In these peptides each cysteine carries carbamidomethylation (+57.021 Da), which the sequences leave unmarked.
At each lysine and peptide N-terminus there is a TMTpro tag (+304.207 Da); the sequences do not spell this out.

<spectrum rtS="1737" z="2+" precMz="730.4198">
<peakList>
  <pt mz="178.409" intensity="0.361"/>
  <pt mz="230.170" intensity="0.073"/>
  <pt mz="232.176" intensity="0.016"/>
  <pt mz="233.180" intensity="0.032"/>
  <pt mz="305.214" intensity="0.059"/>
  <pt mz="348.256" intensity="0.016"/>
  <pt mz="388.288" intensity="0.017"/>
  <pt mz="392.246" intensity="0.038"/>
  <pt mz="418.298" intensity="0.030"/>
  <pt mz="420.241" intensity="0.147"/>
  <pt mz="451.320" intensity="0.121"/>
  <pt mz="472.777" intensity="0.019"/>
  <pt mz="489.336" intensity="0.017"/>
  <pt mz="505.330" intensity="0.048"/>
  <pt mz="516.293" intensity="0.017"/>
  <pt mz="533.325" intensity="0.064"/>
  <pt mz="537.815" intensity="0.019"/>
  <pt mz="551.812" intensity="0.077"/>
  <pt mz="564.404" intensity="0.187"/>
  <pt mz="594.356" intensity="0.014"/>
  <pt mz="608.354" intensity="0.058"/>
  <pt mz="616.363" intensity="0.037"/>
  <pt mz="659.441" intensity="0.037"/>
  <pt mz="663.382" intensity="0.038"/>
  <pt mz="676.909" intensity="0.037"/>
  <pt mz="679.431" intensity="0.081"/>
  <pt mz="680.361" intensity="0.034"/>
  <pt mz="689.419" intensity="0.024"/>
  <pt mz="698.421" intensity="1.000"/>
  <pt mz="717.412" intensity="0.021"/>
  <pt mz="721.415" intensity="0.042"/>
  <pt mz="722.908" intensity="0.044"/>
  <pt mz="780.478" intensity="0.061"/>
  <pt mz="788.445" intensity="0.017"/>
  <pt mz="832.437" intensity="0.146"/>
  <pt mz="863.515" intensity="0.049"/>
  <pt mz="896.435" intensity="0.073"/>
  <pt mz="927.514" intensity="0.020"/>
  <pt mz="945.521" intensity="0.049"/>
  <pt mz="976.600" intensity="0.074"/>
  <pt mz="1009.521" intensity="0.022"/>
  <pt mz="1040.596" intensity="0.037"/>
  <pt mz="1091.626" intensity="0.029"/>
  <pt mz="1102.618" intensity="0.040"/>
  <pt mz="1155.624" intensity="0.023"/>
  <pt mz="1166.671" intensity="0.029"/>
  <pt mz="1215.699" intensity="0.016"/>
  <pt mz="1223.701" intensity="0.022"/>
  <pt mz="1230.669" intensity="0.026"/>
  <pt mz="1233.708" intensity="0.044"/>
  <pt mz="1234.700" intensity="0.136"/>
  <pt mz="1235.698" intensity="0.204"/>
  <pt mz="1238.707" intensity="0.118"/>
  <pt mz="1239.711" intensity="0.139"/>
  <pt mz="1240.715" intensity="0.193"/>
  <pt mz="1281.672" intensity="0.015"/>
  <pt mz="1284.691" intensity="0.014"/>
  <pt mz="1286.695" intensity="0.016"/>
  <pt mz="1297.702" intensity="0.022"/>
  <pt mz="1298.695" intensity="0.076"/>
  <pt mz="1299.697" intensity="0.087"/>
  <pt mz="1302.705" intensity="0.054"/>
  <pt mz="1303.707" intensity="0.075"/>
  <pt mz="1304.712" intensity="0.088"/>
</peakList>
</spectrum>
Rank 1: DLM(ox)TDLK
P(correct): 99%
PTMs: oxidation on M3; Formula: C51[13C]14H112N10[15N]4O20S; Monoisotopic mass: 1458.8249 Da; Error: +0.1 ppm; Backbone bonds with an ion: 6 of 6; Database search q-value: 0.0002; Neutral mass: 1458.825 Da; Stretches of unproven order: none
What each peak is: precursor-CH4SO++ = 698.421; y2 = 564.404; b1 = 420.241; b5-CH4SO = 832.437; y1 = 451.320; y3 = 679.431; y6-CH4SO = 976.600; b5 = 896.435; b2 = 533.325; y4 = 780.478; intact tag = 305.214; b6-CH4SO = 945.521; y5-CH4SO = 863.515; a2 = 505.330; precursor-H2O++ = 721.415; a1 = 392.246; b3-CH4SO = 616.363; y6 = 1040.596; b3 = 680.361; b6 = 1009.521; b4-CH4SO = 717.412; y5 = 927.514

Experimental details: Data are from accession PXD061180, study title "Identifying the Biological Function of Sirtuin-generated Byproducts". The sample derives from Homo sapiens. Sample conditions: strain: HCT116; material: cell lysate; extract: soluble fraction after 48-58 °C heat gradient; multiplexed treatments: water control, O-acetyl-ADP-ribose, ADP-ribose, nicotinamide, NAD, AMP (1 mM each). Protease for the digest: trypsin. Note that the data were acquired on Orbitrap Fusion Lumos with HCD fragmentation.